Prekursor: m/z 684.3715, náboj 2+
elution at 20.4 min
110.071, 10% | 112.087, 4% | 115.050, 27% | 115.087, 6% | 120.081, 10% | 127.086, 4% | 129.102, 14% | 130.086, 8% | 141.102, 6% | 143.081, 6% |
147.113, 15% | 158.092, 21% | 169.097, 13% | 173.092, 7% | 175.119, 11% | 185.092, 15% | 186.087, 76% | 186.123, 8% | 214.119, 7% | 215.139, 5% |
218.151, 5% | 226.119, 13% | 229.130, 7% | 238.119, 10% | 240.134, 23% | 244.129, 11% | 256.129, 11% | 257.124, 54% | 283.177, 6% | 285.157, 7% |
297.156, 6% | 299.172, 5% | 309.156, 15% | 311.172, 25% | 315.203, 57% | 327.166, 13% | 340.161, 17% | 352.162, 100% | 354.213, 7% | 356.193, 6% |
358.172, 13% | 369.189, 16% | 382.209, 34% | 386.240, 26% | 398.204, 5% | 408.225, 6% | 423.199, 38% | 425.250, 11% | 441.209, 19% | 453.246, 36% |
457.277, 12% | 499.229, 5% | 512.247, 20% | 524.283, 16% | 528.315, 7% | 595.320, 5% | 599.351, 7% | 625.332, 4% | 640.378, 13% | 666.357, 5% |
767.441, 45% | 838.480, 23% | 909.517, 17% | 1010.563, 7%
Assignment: [+43.0058]-AAATTAAPAAAAAPAK
ID confidence: very high, 99%
Modified residues: carbamylation on the N-terminus; Elemental formula: C58H98N18O20; Calculated mass: 1366.7205 Da; Precursor mass error: +5.8 ppm; Bonds covered: 14 of 15; Source protein: Large ribosomal subunit protein uL10 (RPLP0, P05388); Position in protein: 282-297; Protein's organism: Homo sapiens; Measured neutral mass: 1366.728 Da; Stretches of unproven order: P8-A9
Fragment assignments: 115.050 is b1, 115.087 is int(AA-CO), 129.102 is y1-H2O, 130.086 is y1-NH3, 141.102 is int(AP-CO), 143.081 is int(AA), 147.113 is y1, 158.092 is a2, 169.097 is int(AP), 173.092 is int(AT), 186.087 is b2, 214.119 is int(AAA), 218.151 is y2, 226.119 is int(AAT-H2O), 229.130 is a3, 240.134 is int(AAP), 244.129 is int(AAT), 257.124 is b3, 285.157 is int(AAAA), 311.172 is int(AAPA), 315.203 is y3, 340.161 is b4-H2O, 358.172 is b4, 382.209 is int(PAAAA), 386.240 is y4, 441.209 is b5-H2O, 453.246 is int(PAAAAA), 457.277 is y5, 512.247 is b6-H2O, 528.315 is y6, 599.351 is y7, 767.441 is y9, 838.480 is y10, 909.517 is y11, 1010.563 is y12

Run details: The specimen is from Homo sapiens. Conditions of this sample: clinical group: histologically normal; time: adult; material: CD4+ T cells; extract: basic reversed-phase peptide fractionation; method: basic reversed-phase fractionation, LTQ Orbitrap Velos; fraction: 24. Ions fragmented via HCD.